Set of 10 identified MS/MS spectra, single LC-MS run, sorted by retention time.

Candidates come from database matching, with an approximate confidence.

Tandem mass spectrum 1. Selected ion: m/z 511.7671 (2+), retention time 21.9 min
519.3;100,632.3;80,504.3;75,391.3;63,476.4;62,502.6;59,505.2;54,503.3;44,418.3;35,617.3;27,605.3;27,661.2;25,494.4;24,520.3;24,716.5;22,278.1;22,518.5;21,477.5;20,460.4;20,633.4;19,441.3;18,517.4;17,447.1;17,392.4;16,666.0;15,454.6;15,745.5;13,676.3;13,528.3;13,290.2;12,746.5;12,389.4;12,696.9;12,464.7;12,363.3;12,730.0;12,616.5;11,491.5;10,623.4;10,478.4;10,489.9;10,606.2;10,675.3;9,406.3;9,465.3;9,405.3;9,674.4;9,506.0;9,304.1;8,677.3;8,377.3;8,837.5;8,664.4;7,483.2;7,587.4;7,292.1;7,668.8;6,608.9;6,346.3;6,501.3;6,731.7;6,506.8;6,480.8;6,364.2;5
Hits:
1. GGYLITNER (99%)
Intensity explained: 44%
Cleavages seen: 5 of 8
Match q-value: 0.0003
Residues whose order the peaks leave open: G1-Y3, E8-R9
Peak annotations: b3 = 278.1; y2 = 304.1; b4 = 391.3; b4 M+1 = 392.4; y3 = 418.3; y4-H2O = 501.3; prec-H2O 2+ = 502.6; b5 = 504.3; y4 = 519.3; y4 M+1 = 520.3; b6-H2O = 587.4; b6 = 605.3; b6 M+1 = 606.2; y5 = 632.3; y5 M+1 = 633.4; y6 = 745.5

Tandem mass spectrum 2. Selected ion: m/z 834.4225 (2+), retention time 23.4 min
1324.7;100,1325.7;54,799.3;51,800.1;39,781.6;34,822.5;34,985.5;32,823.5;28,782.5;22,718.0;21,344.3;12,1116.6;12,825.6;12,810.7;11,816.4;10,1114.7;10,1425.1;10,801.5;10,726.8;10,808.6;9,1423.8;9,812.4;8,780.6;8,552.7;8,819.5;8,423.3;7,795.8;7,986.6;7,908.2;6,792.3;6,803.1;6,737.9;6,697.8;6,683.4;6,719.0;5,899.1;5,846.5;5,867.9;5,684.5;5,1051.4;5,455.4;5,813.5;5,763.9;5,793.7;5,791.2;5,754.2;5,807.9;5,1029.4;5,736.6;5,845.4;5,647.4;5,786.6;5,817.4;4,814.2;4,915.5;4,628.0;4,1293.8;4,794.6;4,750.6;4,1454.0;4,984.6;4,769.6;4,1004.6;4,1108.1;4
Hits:
1. SKQPLEYPSAGSTFR (99%)
Intensity explained: 41%
Cleavages seen: 5 of 14
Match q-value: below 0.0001
Source protein: UDP-N-acetylenolpyruvoylglucosamine reductase (murB, A0AAC9QVK2)
Residues: 215-229
Residues whose order the peaks leave open: S1-K2, P4-L5, P8-R15
Peak annotations: b3 = 344.3; b6 = 683.4; y13-H2O 2+ = 718.0; y13 2+ = 726.8; y8 = 822.5; prec-H2O 2+ = 825.6; b7 = 846.5; a8 = 915.5; y9 = 985.5; y9 M+1 = 986.6; y10 = 1114.7; y12 = 1324.7; y12 M+1 = 1325.7

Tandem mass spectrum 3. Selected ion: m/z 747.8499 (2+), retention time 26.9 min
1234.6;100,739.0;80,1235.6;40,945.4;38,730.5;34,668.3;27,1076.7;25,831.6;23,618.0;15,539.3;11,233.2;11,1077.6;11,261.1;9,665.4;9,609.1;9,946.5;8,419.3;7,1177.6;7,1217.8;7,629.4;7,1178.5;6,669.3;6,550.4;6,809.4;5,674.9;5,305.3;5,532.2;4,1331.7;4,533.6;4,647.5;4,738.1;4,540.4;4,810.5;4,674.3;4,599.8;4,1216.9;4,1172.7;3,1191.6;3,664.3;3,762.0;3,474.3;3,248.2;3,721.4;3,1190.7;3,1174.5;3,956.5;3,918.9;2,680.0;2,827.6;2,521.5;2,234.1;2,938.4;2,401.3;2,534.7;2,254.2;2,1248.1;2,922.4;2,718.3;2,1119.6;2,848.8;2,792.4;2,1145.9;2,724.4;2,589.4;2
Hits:
1. FIGTMNYEYAGTK (99%)
Intensity explained: 81%
Cleavages seen: 10 of 12
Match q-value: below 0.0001
Residues whose order the peaks leave open: F1-I2, T12-K13
Peak annotations: a2 = 233.2; y2 = 248.2; b2 = 261.1; y3 = 305.3; b4-H2O = 401.3; b4 = 419.3; b5-H2O = 532.2; y5 = 539.3; y5 M+1 = 540.4; b5 = 550.4; y11-H2O 2+ = 609.1; y11 2+ = 618.0; b6-NH3 = 647.5; b6 = 664.3; y12-H2O 2+ = 665.4; y6 = 668.3; y6 M+1 = 669.3; prec-H2O 2+ = 739.0; b7-H2O = 809.4; b7 = 827.6; y7 = 831.6; b8-H2O = 938.4; y8 = 945.4; y8 M+1 = 946.5; b8 = 956.5; y9 = 1076.7; y9 M+1 = 1077.6; b9 = 1119.6; b10-H2O = 1172.7; y10 = 1177.6; y10 M+1 = 1178.5; b10 = 1190.7; y11 = 1234.6; y11 M+1 = 1235.6; b12-NH3 = 1331.7

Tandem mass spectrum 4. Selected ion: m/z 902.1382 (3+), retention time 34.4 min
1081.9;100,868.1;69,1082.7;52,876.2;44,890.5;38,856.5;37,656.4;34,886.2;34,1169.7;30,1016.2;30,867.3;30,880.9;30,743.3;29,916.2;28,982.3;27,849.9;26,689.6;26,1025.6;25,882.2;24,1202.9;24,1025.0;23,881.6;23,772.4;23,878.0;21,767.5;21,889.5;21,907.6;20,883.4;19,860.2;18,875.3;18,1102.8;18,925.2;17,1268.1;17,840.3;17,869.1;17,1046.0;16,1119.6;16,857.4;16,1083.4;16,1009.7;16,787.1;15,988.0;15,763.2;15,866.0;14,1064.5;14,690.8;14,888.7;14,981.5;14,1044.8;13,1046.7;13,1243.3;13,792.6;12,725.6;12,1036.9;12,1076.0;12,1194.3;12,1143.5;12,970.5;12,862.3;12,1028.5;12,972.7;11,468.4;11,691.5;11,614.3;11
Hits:
1. GATASLLVQQGTLHVGDSIISGMTYGK (90%)
Intensity explained: 26%
Cleavages seen: 10 of 26
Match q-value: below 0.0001
Source protein: Translation initiation factor IF-2 (infB, A0ABT5UM31)
Residues: 497-523
Residues whose order the peaks leave open: G1-A4, S5-L6, V8-G11, T12-H14, V15-I19, G22-M23, Y25-K27
Peak annotations: y4 = 468.4; b7 = 614.3; y6 = 656.4; b14 2+ = 689.6; y7 = 743.3; y16 2+ = 840.3; y8 = 856.5; y8 M+1 = 857.4; y17 2+ or b18 2+ = 868.1; b19 2+ = 925.2; b21 2+ = 1025.0; y21 2+ = 1102.8; b24 2+ = 1169.7; y23 2+ = 1202.9

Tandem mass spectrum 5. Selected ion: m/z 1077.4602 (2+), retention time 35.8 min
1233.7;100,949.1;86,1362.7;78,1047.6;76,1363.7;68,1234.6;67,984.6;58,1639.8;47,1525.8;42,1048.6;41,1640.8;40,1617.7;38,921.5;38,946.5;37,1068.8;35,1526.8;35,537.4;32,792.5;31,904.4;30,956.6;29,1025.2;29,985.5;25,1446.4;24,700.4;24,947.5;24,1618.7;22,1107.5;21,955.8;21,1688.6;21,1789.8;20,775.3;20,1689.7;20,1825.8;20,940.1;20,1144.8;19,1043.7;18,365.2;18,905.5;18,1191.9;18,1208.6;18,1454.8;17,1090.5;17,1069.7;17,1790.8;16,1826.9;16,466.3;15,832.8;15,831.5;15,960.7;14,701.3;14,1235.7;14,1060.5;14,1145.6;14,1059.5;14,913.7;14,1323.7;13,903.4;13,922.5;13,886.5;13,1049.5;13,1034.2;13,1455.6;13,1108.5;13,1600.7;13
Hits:
1. DAAAGENYEWTDMYATFAK (99%)
Intensity explained: 80%
Cleavages seen: 14 of 18
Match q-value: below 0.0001
Residues whose order the peaks leave open: D1-A2, G5-E6, F17-K19
Peak annotations: y3 = 365.2; y4 = 466.3; y5 = 537.4; y6 = 700.4; b8-NH3 = 775.3; b8 = 792.5; y7 = 831.5; b9-H2O = 903.4; b9-NH3 or y15-H2O 2+ = 904.4; y15 2+ = 913.7; b9 = 921.5; b9 M+1 = 922.5; y16-H2O 2+ = 940.1; y8 = 946.5; y8 M+1 = 947.5; y16 2+ = 949.1; y17 2+ = 984.6; y9 = 1047.6; y9 M+1 = 1048.6; prec-H2O 2+ = 1068.8; b10-NH3 = 1090.5; b10 = 1107.5; b10 M+1 = 1108.5; b11 = 1208.6; y10 = 1233.7; y10 M+1 = 1234.6; b12 = 1323.7; y11 = 1362.7; y11 M+1 = 1363.7; b13 = 1454.8; b13 M+1 = 1455.6; y12 = 1525.8; y12 M+1 = 1526.8; b14-NH3 = 1600.7; b14 = 1617.7; b14 M+1 = 1618.7; y13 = 1639.8; y13 M+1 = 1640.8; b15 = 1688.6; b15 M+1 = 1689.7; b16 = 1789.8; b16 M+1 = 1790.8; y15 = 1825.8; y15 M+1 = 1826.9

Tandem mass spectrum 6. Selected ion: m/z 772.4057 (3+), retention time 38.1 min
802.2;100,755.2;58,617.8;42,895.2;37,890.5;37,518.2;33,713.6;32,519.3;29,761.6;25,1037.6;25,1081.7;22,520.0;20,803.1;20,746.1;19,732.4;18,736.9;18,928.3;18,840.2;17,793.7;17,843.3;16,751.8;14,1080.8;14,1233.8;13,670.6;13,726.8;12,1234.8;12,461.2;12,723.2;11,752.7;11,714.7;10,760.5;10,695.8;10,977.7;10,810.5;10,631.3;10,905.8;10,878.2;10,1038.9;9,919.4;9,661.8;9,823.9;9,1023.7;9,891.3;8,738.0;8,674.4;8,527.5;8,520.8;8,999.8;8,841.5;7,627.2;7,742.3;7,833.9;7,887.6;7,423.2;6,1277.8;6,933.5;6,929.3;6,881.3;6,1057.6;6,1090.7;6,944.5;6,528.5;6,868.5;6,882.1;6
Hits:
1. SVINLWPSSNQIMITLGAQDK (90%)
Intensity explained: 37%
Cleavages seen: 8 of 20
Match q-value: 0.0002
Residues whose order the peaks leave open: S1-L5, S8-I12, M13-I14, A18-K21
Peak annotations: y4 = 461.2; y5 = 518.2; b5 = 527.5; y6 = 631.3; b12 2+ = 670.6; b6 = 713.6; b6 M+1 = 714.7; y7 = 732.4; y15 2+ = 802.2; b7 = 810.5; b15-H2O 2+ = 833.9; b15 2+ = 843.3; b16-H2O 2+ = 890.5; y16 2+ = 895.2; b17 2+ = 928.3; y18-H2O 2+ = 999.8

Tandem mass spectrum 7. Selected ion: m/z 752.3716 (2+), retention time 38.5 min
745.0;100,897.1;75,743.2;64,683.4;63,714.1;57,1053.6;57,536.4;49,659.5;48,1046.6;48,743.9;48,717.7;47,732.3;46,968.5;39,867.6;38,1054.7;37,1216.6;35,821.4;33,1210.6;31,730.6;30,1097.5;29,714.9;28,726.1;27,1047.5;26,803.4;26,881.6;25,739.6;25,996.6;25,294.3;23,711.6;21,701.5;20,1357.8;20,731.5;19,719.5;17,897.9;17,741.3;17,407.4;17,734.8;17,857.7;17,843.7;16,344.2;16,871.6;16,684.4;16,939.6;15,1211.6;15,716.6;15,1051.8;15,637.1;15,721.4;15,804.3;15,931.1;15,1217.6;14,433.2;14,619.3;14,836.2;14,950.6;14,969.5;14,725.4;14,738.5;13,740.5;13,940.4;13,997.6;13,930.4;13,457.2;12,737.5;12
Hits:
1. DATYGELAFEIFK (99%)
Intensity explained: 46%
Cleavages seen: 10 of 12
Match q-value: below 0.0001
Residues whose order the peaks leave open: D1-A2, L7-A8
Peak annotations: y2 = 294.3; y3 = 407.4; b4-H2O = 433.2; y4 = 536.4; b6-H2O = 619.3; y11 2+ = 659.5; y5 = 683.4; y5 M+1 = 684.4; b7-H2O = 732.3; prec-H2O 2+ = 743.2; b8-H2O = 803.4; b8-H2O M+1 = 804.3; b8 = 821.4; y7 = 867.6; b9 = 968.5; b9 M+1 = 969.5; y8 = 996.6; y8 M+1 = 997.6; y9 = 1053.6; y9 M+1 = 1054.7; b10 = 1097.5; b11 = 1210.6; b11 M+1 = 1211.6; y10 = 1216.6; y10 M+1 = 1217.6; b12 = 1357.8

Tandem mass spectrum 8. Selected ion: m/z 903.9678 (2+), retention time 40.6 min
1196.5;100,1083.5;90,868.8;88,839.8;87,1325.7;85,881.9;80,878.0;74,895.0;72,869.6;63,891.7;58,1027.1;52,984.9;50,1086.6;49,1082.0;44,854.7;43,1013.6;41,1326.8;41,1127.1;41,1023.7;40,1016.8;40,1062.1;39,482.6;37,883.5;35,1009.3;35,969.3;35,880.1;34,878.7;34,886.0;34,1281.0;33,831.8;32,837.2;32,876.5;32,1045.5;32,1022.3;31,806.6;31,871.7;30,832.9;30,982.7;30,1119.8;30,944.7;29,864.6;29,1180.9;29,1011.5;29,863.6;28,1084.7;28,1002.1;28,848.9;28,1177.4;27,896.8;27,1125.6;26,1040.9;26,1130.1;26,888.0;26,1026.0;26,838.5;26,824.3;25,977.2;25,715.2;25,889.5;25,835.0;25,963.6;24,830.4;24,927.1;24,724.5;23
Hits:
1. IGVLVEINC[+57.0215]ETDFVAK (90%)
Intensity explained: 20%
Cleavages seen: 4 of 15
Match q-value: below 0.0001
Source protein: Elongation factor Ts (tsf, A0AAC9QXP3)
Residues: 69-84
Residues whose order the peaks leave open: I1-V5, C9-K16
Peak annotations: b7 = 724.5; b8 = 838.5; prec-H2O 2+ = 895.0; y8 = 969.3; y9 = 1083.5; y9 M+1 = 1084.7; y10 = 1196.5; y11 = 1325.7; y11 M+1 = 1326.8

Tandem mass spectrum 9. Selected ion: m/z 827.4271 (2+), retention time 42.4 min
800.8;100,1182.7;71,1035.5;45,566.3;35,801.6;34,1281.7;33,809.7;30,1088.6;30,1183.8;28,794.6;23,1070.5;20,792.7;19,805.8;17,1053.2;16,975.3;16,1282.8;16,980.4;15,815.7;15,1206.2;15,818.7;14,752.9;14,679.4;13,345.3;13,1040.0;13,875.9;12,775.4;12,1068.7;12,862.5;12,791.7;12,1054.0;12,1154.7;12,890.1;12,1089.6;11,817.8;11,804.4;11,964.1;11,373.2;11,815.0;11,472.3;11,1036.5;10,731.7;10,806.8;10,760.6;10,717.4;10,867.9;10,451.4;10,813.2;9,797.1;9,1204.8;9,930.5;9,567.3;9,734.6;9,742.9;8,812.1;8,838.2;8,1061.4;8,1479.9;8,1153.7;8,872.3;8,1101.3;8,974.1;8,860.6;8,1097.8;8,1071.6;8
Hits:
1. DSGLVFDQLIDYLR (99%)
Intensity explained: 42%
Cleavages seen: 8 of 13
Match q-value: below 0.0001
Source protein: DNA-directed DNA polymerase (B2M23_11710, A0AAC9QUS2)
Residues: 279-292
Residues whose order the peaks leave open: D1-L4, D7-Q8, Y12-L13
Peak annotations: a4 = 345.3; b4 = 373.2; y3 = 451.4; b5 = 472.3; y4 = 566.3; y4 M+1 = 567.3; y5 = 679.4; y6 = 792.7; prec-H2O 2+ = 818.7; b8 = 862.5; b9 = 975.3; y8 = 1035.5; y8 M+1 = 1036.5; b10-H2O = 1070.5; b10 = 1088.6; b10 M+1 = 1089.6; y9 = 1182.7; y9 M+1 = 1183.8; y10 = 1281.7; y10 M+1 = 1282.8; b13 = 1479.9

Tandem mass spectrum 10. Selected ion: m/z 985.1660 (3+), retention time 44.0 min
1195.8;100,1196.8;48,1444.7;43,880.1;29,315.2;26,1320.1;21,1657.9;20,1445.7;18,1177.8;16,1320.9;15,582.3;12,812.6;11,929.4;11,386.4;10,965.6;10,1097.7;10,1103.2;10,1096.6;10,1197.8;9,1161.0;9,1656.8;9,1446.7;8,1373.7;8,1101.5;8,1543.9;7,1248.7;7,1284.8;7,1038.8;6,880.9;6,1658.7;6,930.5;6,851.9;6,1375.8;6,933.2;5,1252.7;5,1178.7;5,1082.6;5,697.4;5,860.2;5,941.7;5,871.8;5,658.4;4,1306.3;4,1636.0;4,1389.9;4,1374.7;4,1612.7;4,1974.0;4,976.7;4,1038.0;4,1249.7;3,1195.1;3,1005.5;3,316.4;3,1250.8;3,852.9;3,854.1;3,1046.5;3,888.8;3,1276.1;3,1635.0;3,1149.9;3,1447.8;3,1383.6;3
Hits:
1. EAGVEGLLDVLVGPTAIAFC[+57.0215]EDDPVAPAK (90%)
Intensity explained: 54%
Cleavages seen: 12 of 28
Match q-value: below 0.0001
Source protein: Large ribosomal subunit protein uL10 (rplJ, A0AAC9W2W3)
Residues: 65-93
Residues whose order the peaks leave open: E1-L7, L8-L11, P14-I17, C20-E21, P24-V25, P27-K29
Peak annotations: y3 = 315.2; y4 = 386.4; y6 = 582.3; y7 = 697.4; y8 = 812.6; y17 2+ = 880.1; y18 2+ = 929.4; b10-H2O = 965.6; b11 = 1096.6; y10 = 1101.5; y22 2+ = 1149.9; b12-H2O or b23-H2O 2+ = 1177.8; b12 = 1195.8; b12 M+1 = 1196.8; y11 = 1248.7; y11 M+1 = 1249.7; b13 = 1252.7; b25 2+ = 1284.8; b26 2+ = 1320.1; b17 = 1635.0; b17 M+1 = 1636.0

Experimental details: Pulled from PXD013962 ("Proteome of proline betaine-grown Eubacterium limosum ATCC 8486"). Sample species: Eubacterium limosum. The study asks which enzymes let the human gut acetogen Eubacterium limosum demethylate proline betaine to N-methyl proline. Cells grown on defined medium with proline betaine were profiled by proteomics, and the proteomes were compared with lactate-grown cells to find the proline betaine:tetrahydrofolate methyltransferase system. Anaerobic cultures harvested at OD600 0.45; cryogrinding, RIPA and urea/thiourea lysis, TCA precipitation, trypsin digestion; 2D LC (high-pH C18, 8 fractions, then low-pH C18) on Orbitrap Fusion with CID/ETD ion-trap MS2. The sample: strain: ATCC 8486; material: cells; medium: defined medium with 50 mM proline betaine; treatment: growth substrate proline betaine. Peptides were produced with trypsin as the protease. Spectra from Orbitrap Fusion. Fragment m/z values are accurate only to about 0.5.